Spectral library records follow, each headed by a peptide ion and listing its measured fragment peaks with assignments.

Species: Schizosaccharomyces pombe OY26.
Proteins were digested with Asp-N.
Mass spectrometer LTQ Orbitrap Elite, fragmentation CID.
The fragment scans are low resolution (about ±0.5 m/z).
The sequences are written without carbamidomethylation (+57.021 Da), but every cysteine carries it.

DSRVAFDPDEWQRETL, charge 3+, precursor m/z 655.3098
1132.37: 87 = b10
917.29: 1000 = b15^2
908.31: 300
866.74: 723 = b14^2
866.13: 93
833.48: 90
832.36: 125 = y6
831.44: 84
821.18: 137
815.54: 92
811.34: 190
802.24: 244
799.71: 138
798.66: 95
797.25: 179
794.11: 106
792.40: 199 = b7 iso1
791.34: 417 = b7
790.23: 96
789.41: 128
785.87: 88
777.69: 260
773.46: 248
768.60: 103
764.24: 100
759.87: 288
758.40: 97
755.80: 121
753.65: 220
747.61: 114
744.77: 101
729.23: 87
725.89: 132
723.96: 419 = b12^2
722.92: 150
722.01: 182
719.49: 106
718.57: 169 = y11^2
716.21: 166
709.46: 232
707.05: 117
704.47: 144
702.22: 92
690.55: 88
689.33: 337
687.38: 141
686.10: 139
683.53: 97
677.37: 107 = b6 iso1
676.32: 191 = b6
629.23: 155
628.37: 174
611.84: 481 = b15^3
605.78: 198
602.37: 137
596.83: 158
593.02: 98
587.78: 244
579.12: 110
578.27: 264
572.36: 90
569.55: 89
566.81: 143 = b10^2
518.30: 211 = y4
Estimated probability: 0.99

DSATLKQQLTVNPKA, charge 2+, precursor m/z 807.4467
1301.77: 107
1300.60: 277 = b12 iso1
1299.57: 731 = b12
1282.65: 217 = b12-NH3
1281.67: 146 = b12-H2O
1264.61: 114
1240.81: 106 = y11 iso1
1239.79: 135 = y11
1186.89: 260
1185.53: 411 = b11
1168.70: 133
1167.42: 178
1128.75: 111
1127.59: 391 = y10 iso1
1126.59: 525 = y10
1086.54: 116 = b10
999.43: 516 = y9 iso1
998.44: 875 = y9
986.43: 147 = b9 iso1
985.47: 298 = b9
982.41: 114
981.62: 423
980.53: 159 = y9-H2O
960.22: 104
925.59: 98
872.55: 143
871.42: 177 = y8 iso1
870.46: 440 = y8
855.46: 113
853.58: 179
778.37: 159
771.94: 151
763.63: 114
757.54: 153
755.03: 98
754.26: 107
750.06: 1000 = y14^2
745.31: 122 = b7 iso1
744.32: 280 = b7
743.36: 117
742.54: 291
741.37: 101
740.22: 132
726.34: 184 = b7-H2O
706.75: 146
698.26: 170
670.94: 162 = y12^2
653.43: 96
630.32: 121 = y6 iso1
629.24: 446 = y6
620.33: 128 = y11^2
616.40: 100 = b6
564.33: 98
563.59: 138
528.11: 159 = y5
488.25: 111 = b5
470.34: 180
452.21: 172
429.18: 390 = y4
425.15: 121
375.16: 105 = b4
357.10: 294 = b4-H2O
340.16: 113
315.11: 572 = y3
Estimated probability: 0.99